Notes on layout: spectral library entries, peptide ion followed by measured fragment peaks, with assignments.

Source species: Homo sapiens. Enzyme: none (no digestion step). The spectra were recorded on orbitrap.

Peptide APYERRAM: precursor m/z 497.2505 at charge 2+
70.066	3	Imm-P
84.081	1	?
104.053	1	Imm-M
129.103	1	?
136.076	2	Imm-Y
141.102	1	a2
169.097	1	b2
249.160	2	?
533.298	4	y4
645.315	1	y5-NH3
773.406	2	b6
791.415	2	?
808.377	3	y6-NH3
845.430	1	?
862.453	27	?
905.429	9	y7-NH3
922.457	2	y7
976.469	7	?
993.493	100	p
Reliability: high, 99%

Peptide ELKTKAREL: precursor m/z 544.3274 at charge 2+
83.664	2	?
83.677	2	?
83.682	4	?
84.081	4	Imm-K-NH3
86.097	2	Imm-L/I
110.072	2	?
129.102	22	?
130.729	1	?
130.740	2	?
130.751	5	?
130.765	2	?
132.102	1	y1
201.124	1	?
210.997	1	?
215.139	5	a2
242.186	1	?
243.134	1	b2
353.219	1	b3-H2O
414.754	1	y7-NH3^2
417.246	2	y3
454.266	3	b4-H2O
472.280	2	b4
487.786	2	?
488.283	8	y4
526.812	1	?
616.377	9	y5
699.413	1	y6-H2O
717.425	23	y6
845.521	26	y7
938.541	4	b8-H2O
956.549	12	b8
958.605	11	y8
970.557	2	?
1051.614	7	?
1069.636	100	?
1087.531	2	?
1087.646	80	p
Reliability: high, 99%

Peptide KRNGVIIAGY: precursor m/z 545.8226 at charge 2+
84.045	4	?
84.082	11	Imm-K-NH3
86.097	100	Imm-L/I
89.060	16	?
102.055	3	?
110.072	4	?
120.081	16	?
129.103	25	?
132.102	16	?
133.086	13	?
136.076	48	Imm-Y
145.098	10	?
165.055	4	?
173.093	35	?
182.082	55	y1
185.129	5	int IA
193.098	5	?
197.129	4	?
205.097	10	?
209.429	11	?
215.139	15	?
225.123	6	?
227.176	5	int II
239.103	39	y2
243.135	9	?
244.093	20	?
245.186	14	?
249.161	5	?
297.157	4	?
299.693	4	?
302.135	99	?
304.166	6	?
310.140	12	y3
334.714	18	b6^2
343.162	5	?
370.233	5	?
377.760	10	?
387.224	13	?
391.256	11	b7^2
399.245	3	b3
412.777	4	?
415.219	19	?
423.222	4	y4
426.776	7	b8^2
455.287	5	b9^2
465.289	5	?
497.682	7	?
514.248	4	?
543.342	4	?
555.340	12	b5
626.373	6	?
640.428	44	a6
668.422	48	b6
675.907	5	?
683.397	4	?
739.459	35	?
753.512	69	a7
781.505	44	b7
796.474	9	?
816.496	6	?
824.547	5	a8
852.540	26	b8
909.560	14	b9
1048.485	5	?
Reliability: high, 99%

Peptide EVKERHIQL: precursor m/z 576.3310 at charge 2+
83.677	2	?
83.688	3	?
84.081	2	Imm-K-NH3
86.097	6	Imm-L/I
101.071	1	Imm-Q
110.072	2	Imm-H
129.102	7	?
130.762	4	?
130.772	2	?
133.086	1	?
136.076	9	?
173.128	1	?
182.081	1	?
183.113	1	?
201.124	13	a2
207.112	1	?
229.119	2	b2
242.150	7	y2-H2O
243.134	5	y2-NH3
260.160	4	y2
263.196	1	?
375.136	2	?
396.726	1	?
437.748	4	b7-H2O^2
455.264	1	?
462.241	3	?
468.241	1	b4-H2O
511.250	1	?
519.760	2	?
519.791	1	?
558.319	1	?
571.228	1	?
632.331	2	?
666.401	2	y5
760.433	3	?
761.406	3	b6-H2O
778.420	8	y6-NH3
792.391	1	?
795.448	6	y6
846.490	8	?
864.498	5	?
874.490	3	b7-H2O
875.483	1	?
891.515	7	?
892.501	7	b7
923.529	12	?
935.453	1	?
971.410	1	?
985.527	4	?
1002.548	20	b8-H2O
1020.564	11	b8
1022.611	3	y8
1036.575	3	?
1039.512	17	?
1116.620	7	?
1133.644	42	?
1135.555	2	?
1152.596	100	?
Reliability: high, 99%

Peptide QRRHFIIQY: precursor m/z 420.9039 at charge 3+
100.113	11	?
101.072	13	a1
104.054	7	?
110.072	4	Imm-H
115.087	4	?
119.050	3	?
120.081	29	Imm-F
129.103	17	?
132.102	4	?
136.076	56	Imm-Y
151.087	3	?
165.055	26	?
166.087	14	?
175.120	4	?
182.082	35	y1
183.149	3	?
208.493	18	?
239.151	10	?
240.135	3	?
247.109	11	?
256.177	4	?
268.140	3	b2-NH3
274.188	21	?
288.205	4	?
289.668	4	b4^2
293.114	13	y2-NH3
300.204	11	?
305.196	5	?
349.204	4	?
350.150	3	?
354.689	4	b5-NH3^2
358.887	13	?
386.215	3	?
397.233	10	?
403.242	4	?
411.231	4	b6-NH3^2
411.743	4	?
419.253	5	?
438.969	11	?
462.791	3	?
468.290	4	?
474.284	25	?
476.788	4	?
478.279	4	?
514.313	23	?
526.819	6	?
532.302	3	?
533.261	4	?
627.395	9	?
637.347	47	?
655.530	3	?
725.395	30	b5
743.363	56	?
750.423	5	?
762.463	18	?
764.326	4	?
810.486	94	a6
838.482	100	b6
841.449	85	?
923.571	92	a7
951.565	89	b7
968.592	41	?
1051.627	24	a8
1079.625	54	b8
Reliability: high, 99%